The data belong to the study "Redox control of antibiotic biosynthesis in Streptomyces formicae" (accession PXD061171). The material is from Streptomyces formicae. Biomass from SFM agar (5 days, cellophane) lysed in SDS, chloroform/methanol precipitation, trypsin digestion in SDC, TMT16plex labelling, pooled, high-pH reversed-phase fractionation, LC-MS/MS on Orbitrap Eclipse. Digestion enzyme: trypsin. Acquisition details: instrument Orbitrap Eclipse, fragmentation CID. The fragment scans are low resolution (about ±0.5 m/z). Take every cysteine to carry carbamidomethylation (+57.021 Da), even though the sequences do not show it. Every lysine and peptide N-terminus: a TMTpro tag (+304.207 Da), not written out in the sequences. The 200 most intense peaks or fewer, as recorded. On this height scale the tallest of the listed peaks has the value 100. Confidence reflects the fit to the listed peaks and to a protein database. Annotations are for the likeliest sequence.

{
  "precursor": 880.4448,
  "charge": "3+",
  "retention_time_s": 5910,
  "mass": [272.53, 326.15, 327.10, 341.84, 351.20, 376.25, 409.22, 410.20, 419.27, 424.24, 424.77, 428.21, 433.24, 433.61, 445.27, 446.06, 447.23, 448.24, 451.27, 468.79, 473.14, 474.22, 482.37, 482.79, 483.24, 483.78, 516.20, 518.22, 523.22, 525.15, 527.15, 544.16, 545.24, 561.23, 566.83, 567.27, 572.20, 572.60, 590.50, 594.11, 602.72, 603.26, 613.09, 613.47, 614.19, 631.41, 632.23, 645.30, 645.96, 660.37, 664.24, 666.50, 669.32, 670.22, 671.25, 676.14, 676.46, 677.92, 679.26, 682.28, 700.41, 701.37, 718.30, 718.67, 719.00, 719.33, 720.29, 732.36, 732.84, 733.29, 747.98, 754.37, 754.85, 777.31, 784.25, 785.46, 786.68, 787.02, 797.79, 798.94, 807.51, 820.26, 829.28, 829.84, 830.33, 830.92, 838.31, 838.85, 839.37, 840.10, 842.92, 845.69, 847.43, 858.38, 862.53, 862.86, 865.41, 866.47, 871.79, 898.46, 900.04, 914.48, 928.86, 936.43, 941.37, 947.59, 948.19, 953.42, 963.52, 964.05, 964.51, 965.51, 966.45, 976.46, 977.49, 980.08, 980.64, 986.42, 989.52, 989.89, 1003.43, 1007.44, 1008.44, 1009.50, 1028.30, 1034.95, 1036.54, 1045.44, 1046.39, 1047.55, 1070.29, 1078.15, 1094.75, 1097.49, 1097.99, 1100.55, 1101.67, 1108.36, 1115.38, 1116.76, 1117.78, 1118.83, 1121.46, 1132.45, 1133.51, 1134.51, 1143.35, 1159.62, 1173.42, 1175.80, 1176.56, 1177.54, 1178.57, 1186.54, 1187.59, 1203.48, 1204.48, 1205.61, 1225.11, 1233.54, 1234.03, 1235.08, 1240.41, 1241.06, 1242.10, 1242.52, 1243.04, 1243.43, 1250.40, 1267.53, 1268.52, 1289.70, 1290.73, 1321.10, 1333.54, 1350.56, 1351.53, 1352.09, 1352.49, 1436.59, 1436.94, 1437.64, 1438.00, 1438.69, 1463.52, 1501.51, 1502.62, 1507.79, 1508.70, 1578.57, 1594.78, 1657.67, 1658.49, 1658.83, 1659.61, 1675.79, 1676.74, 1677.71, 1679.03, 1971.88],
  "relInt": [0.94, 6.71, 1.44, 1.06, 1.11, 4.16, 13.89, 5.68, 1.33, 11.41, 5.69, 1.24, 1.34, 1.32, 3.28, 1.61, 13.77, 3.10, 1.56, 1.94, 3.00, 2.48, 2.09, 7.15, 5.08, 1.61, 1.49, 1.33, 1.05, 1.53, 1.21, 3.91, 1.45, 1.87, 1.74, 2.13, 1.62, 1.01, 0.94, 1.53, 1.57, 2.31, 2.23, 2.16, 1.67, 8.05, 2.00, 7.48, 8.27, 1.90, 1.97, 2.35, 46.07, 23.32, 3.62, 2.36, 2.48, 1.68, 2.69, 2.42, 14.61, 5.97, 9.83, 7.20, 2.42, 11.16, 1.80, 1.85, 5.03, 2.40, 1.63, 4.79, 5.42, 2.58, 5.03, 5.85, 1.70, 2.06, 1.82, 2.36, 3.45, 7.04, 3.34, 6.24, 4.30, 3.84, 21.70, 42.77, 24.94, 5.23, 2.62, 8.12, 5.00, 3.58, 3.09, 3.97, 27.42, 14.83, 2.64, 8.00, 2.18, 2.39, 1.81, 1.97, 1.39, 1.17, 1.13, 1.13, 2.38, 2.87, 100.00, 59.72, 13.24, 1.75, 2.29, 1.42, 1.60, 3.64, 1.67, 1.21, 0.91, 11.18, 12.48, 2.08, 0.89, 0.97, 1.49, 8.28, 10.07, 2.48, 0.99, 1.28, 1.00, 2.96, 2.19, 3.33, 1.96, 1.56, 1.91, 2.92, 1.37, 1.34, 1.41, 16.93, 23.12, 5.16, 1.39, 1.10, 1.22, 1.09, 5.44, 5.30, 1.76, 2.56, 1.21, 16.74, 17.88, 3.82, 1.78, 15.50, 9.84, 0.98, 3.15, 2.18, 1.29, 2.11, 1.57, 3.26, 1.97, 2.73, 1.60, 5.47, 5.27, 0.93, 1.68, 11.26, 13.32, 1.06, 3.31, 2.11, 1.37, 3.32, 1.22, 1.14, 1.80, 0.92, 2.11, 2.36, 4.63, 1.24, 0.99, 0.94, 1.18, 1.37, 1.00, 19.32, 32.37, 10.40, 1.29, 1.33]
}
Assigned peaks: 376.25 (b1); 409.22 (y3); 447.23 (b2); 448.24 (b2+i); 631.41 (b4); 632.23 (b4+i); 645.30 (b10^2); 669.32 (y5); 670.22 (y5+i); 700.41 (b5-H2O); 701.37 (b5-H2O+i); 718.30 (b5); 719.33 (b11^2); 754.37 (b12^2); 784.25 (y6); 838.85 (y14^2); 847.43 (b6-H2O); 865.41 (b6); 866.47 (b6+i); 898.46 (y7); 964.51 (b7); 965.51 (b7+i); 1045.44 (y8); 1132.45 (y9); 1176.56 (b9); 1203.48 (y10); 1233.54 (b20^2); 1289.70 (b10); 1290.73 (b10+i); 1350.56 (y11); 1507.79 (b12); 1675.79 (y14)
Proposed sequence: AAPSSFVPDLFASFNDPYPHR (99%)
Modifications: only the fixed ones | Formula: C117[13C]7H176N28[15N]2O34 | Theoretical neutral mass: 2638.3141 Da | Precursor error: -0.6 ppm | Matched intensity: 48% | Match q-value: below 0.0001 | Protein: Lysophospholipase, Monoglyceride lipase, putative (KY5_7181, A0A291QKG1) | Species: Streptomyces formicae | Neutral mass: 2638.313 Da | Stretches of unproven order: P3-S4, P8-D9, P17-Y18, P19-H20